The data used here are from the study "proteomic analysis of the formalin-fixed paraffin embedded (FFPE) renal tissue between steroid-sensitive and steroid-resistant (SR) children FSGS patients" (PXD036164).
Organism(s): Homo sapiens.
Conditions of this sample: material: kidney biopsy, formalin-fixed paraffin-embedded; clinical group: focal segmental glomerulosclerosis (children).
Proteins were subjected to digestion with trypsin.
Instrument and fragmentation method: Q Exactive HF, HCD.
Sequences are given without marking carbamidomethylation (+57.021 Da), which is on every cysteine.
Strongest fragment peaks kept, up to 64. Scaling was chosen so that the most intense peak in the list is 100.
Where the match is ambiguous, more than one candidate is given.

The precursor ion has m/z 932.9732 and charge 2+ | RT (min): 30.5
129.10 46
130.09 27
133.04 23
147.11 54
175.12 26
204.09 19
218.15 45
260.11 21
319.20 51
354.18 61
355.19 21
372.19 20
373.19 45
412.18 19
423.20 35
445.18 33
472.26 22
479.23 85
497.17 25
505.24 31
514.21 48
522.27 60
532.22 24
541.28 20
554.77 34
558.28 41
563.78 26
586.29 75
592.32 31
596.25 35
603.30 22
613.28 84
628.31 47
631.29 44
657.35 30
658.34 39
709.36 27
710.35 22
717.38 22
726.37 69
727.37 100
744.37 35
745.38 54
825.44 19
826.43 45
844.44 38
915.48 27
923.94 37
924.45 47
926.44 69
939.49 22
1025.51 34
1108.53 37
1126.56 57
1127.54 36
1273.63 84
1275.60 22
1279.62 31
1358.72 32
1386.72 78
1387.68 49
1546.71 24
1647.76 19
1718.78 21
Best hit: (+27.99)-SQSVRPGADVTFICTAK (prob. 80%)
Fragment annotation: 129.10 y1-H2O+ | 130.09 y1-NH3+ | 133.04 immonium C(cam) | 147.11 y1+ | 218.15 y2+ | 319.20 y3+ | 412.18 b4-H2O+ | 479.23 y4+ | 554.77 b11-H2O++ | 563.78 b11++ | 586.29 b5+ | 592.32 y5+ | 628.31 b12-H2O++ | 709.36 y13-H2O++ | 923.94 precursor-H2O++ | 924.45 precursor-NH3++ | 926.44 b9+ | 939.49 y8+ | 1025.51 b10+ | 1108.53 b11-H2O+ | 1126.56 b11+ | 1273.63 b12+ | 1279.62 y12+ | 1358.72 a13+ | 1386.72 b13+ | 1546.71 b14+ | 1647.76 b15+